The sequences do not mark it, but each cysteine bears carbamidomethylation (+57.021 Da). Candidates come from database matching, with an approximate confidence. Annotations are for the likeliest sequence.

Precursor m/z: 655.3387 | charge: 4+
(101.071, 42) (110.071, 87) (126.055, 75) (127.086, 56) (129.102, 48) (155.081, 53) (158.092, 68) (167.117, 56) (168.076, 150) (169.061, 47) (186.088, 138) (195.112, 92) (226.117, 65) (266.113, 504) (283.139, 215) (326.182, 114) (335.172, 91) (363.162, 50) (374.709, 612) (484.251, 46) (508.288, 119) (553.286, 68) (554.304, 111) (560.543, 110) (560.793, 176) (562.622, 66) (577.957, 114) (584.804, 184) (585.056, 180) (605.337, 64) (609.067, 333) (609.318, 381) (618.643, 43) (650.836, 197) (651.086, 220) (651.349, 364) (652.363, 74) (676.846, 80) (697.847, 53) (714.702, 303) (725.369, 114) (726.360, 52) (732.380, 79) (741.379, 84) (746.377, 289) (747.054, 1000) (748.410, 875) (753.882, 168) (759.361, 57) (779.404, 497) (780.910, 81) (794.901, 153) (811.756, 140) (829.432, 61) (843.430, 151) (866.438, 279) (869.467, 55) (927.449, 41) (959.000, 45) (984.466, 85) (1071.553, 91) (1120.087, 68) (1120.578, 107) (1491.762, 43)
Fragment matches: {"554.30": "y5", "651.35": "y6", "326.18": "y6(2+)", "748.41": "y7", "374.71": "y7(2+)", "676.85": "y13(2+)", "725.37": "y14(2+)", "753.88": "y15(2+)", "866.44": "y17(2+)", "577.96": "y17(3+)", "959.00": "y19(2+)", "1071.55": "y21(2+)", "714.70": "y21(3+)", "1120.09": "y22(2+)", "747.05": "y22(3+)", "779.40": "y23(3+)", "584.80": "y23(4+)", "811.76": "y24(3+)", "609.07": "y24(4+)", "186.09": "b2", "283.14": "b3", "1491.76": "b15", "168.08": "b2-18", "169.06": "b2-17", "266.11": "b3-17", "363.16": "b4-17", "869.47": "b9-18", "484.25": "b10-17(2+)", "927.45": "b19-17(2+)", "101.07": "a1", "158.09": "a2", "650.84": "prec-18(4+)", "651.09": "prec-17(4+)", "127.09": "int GP-28", "155.08": "int GP", "167.12": "int PP-28", "195.11": "int PP", "226.12": "int PQ", "508.29": "int PPQGK", "605.34": "int PPPQGK", "110.07": "immonium H", "585.06": "y23(4+)+i", "609.32": "y24(4+)+i", "1120.58": "y22(2+)+i"}
Sequence: QGPPPPQGKPQGPPQQGGHPPPPQGR (0.99)
Modified residues: none | Mass error: -0.2 ppm | Matched intensity: 82% | Cleavages seen: 13 of 25 | From protein: Salivary acidic proline-rich phosphoprotein 1/2 (PRH1, P02810) | Position in protein: 82-107

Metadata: Source organism: Homo sapiens. These are HCD spectra.